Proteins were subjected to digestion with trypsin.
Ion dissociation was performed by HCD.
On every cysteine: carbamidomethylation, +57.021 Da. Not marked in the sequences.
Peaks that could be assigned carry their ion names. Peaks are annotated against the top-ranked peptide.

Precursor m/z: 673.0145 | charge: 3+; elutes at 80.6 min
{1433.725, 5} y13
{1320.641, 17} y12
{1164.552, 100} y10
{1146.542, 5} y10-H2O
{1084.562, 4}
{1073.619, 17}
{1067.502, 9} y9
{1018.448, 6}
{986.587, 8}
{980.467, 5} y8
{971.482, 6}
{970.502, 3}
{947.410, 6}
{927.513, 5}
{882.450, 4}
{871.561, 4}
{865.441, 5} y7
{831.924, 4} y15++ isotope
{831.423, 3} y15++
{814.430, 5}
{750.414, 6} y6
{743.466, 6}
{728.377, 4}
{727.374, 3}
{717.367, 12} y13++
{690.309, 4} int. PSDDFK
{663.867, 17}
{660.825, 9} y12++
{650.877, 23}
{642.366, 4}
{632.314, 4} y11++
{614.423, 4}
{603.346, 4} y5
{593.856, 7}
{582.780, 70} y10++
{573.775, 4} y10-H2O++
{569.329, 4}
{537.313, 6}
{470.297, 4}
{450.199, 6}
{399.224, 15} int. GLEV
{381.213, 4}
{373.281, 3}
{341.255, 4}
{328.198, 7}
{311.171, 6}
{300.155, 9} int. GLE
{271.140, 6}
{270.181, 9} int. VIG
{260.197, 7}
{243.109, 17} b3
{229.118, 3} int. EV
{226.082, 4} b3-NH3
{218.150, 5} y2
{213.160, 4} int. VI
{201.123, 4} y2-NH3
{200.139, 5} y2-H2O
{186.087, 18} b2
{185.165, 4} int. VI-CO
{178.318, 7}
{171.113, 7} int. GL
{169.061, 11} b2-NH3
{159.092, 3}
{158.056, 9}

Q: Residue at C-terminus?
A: Lysine, i.e. K.

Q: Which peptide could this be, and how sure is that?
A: GQGLEVIGVPSDDFKQEAK [very strong, 99%]

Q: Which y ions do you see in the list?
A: y2, y5, y6, y7, y8, y9, y10, y11, y12, y13 and y15.

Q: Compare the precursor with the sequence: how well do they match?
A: Calc. m/z 673.0127, error +2.6 ppm.